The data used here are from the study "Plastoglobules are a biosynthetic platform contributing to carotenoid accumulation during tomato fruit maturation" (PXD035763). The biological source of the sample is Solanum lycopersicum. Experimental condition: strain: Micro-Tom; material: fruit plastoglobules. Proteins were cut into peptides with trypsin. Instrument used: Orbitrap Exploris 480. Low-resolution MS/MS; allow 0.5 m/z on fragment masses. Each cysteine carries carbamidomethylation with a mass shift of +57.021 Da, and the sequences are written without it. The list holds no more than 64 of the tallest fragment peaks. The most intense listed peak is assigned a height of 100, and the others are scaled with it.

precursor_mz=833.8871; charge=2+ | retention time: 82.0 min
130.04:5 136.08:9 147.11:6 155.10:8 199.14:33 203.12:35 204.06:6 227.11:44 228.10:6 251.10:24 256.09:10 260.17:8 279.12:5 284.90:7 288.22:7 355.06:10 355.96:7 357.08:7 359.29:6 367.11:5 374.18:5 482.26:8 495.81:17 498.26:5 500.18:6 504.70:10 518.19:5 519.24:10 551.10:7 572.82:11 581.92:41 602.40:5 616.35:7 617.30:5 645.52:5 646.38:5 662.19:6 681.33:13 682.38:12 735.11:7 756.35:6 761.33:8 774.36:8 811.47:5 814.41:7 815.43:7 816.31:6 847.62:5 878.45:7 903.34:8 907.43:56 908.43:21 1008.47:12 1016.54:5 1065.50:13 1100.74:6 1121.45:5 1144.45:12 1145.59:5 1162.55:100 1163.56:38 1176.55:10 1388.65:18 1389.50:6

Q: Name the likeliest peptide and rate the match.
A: FMPEPGTPEYEELK
Posterior probability: 0.99

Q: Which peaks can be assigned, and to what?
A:
130.04: y1-17
136.08: imm Y
147.11: y1
251.10: a2
260.17: y2
279.12: b2
495.81: y8-18(2+)
500.18: y4-18
504.70: y8(2+)
518.19: y4
572.82: y10-18(2+)
581.92: y10(2+)
602.40: b5
681.33: y5
907.43: y7
908.43: y7 iso1
1008.47: y8
1065.50: y9
1121.45: a10
1144.45: y10-18
1162.55: y10
1163.56: y10 iso1
1388.65: y12

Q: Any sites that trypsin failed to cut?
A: No site was missed.

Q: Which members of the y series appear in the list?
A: y1, y2, y4, y5, y7, y8, y9, y10 and y12.